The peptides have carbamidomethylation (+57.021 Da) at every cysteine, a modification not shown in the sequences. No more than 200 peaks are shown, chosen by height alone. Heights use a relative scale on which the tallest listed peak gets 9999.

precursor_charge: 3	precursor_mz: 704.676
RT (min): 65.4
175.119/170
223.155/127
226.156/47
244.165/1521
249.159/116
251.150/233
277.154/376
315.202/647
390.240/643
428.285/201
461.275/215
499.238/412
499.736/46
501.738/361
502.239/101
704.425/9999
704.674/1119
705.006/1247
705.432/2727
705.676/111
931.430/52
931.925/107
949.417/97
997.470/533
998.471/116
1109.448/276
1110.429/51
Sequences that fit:
1. HLDEHLEQLPHEDEKSR (prob. 45%)
2. HLDEHLEQIPHEDEKSR (prob. 45%)
Ions assigned (top candidate):
* 705.006 = prec^3+ isotope
* 704.674 = prec^3+
* 997.470 = y8
* 499.238 = y8^2+
* 501.738 = b8^2+
* 251.150 = b2
* 175.119 = y1
* 223.155 = a2
* 998.471 = y8 isotope
* 931.925 = y15^2+ isotope
* 502.239 = b8^2+ isotope
* 931.430 = y15^2+
* 499.736 = y8^2+ isotope

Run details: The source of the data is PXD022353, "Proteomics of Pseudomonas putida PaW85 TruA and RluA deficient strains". Organism(s): Pseudomonas putida KT2440. Experimental condition: strain: PaW85 (KT2440 isogenic); material: whole cells; genotype: wild type; medium: M9 glucose + casamino acids; time: mid-log phase. Cleavage enzyme: trypsin. Spectra were acquired on LTQ Orbitrap XL.